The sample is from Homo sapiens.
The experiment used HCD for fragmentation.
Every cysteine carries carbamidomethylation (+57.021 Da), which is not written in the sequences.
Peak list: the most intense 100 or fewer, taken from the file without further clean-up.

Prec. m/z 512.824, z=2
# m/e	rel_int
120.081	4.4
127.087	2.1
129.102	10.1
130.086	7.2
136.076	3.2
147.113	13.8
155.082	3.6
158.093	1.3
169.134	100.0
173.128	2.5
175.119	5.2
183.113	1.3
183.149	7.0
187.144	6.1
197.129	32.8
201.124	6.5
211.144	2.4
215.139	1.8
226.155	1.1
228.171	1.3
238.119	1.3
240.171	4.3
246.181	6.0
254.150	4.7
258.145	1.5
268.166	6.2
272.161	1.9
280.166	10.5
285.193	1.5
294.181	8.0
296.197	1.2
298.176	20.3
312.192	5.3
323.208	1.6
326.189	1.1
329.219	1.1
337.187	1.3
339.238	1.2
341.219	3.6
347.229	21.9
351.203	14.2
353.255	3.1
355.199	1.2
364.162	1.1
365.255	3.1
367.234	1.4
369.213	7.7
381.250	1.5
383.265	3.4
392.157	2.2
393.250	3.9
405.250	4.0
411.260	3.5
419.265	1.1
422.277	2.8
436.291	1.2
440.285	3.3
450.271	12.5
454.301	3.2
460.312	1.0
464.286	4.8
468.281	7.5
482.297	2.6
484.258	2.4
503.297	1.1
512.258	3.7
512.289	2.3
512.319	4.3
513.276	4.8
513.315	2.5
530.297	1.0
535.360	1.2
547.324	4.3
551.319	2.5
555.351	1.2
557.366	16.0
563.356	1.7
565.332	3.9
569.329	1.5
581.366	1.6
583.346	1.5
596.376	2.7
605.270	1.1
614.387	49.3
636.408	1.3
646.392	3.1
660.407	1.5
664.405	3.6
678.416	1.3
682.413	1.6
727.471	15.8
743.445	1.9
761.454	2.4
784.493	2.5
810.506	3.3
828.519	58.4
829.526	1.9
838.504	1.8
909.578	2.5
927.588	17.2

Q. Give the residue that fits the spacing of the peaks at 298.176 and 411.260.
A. The gap comes to 113.084. The residue that fits is leucine or isoleucine (L/I), residue mass 113.084.

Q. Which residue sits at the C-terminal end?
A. The residue is lysine (K).

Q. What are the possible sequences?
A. PVTIGPITVK 99%

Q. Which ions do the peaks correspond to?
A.
m/z 147.113: y_1
m/z 246.181: y_2
m/z 347.229: y_3
m/z 460.312: y_4
m/z 557.366: y_5
m/z 614.387: y_6
m/z 727.471: y_7
m/z 828.519: y_8
m/z 927.588: y_9
m/z 197.129: b_2
m/z 298.176: b_3
m/z 411.260: b_4
m/z 468.281: b_5
m/z 565.332: b_6
m/z 678.416: b_7
m/z 129.102: y_1-H2O
m/z 130.086: y_1-NH3
m/z 228.171: y_2-H2O
m/z 329.219: y_3-H2O
m/z 596.376: y_6-H2O
m/z 810.506: y_8-H2O
m/z 909.578: y_9-H2O
m/z 280.166: b_3-H2O
m/z 393.250: b_4-H2O
m/z 450.271: b_5-H2O
m/z 547.324: b_6-H2O
m/z 660.407: b_7-H2O
m/z 761.454: b_8-H2O
m/z 169.134: a_2
m/z 383.265: a_4
m/z 440.285: a_5
m/z 127.087: internal GP-CO
m/z 155.082: internal GP
m/z 173.128: internal VT-CO
m/z 183.113: internal VT-H2O
m/z 183.149: internal PI-CO
m/z 187.144: internal TI-CO
m/z 201.124: internal VT
m/z 211.144: internal PI
m/z 215.139: internal TI
m/z 254.150: internal TIG-H2O
m/z 268.166: internal IGP
m/z 272.161: internal TIG
m/z 294.181: internal PIT-H2O
m/z 312.192: internal PIT
m/z 369.213: internal TIGP
m/z 381.250: internal IGPI
m/z 829.526: y_8 iso1

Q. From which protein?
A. Titin (TTN, Q8WZ42), residues 28473 to 28482.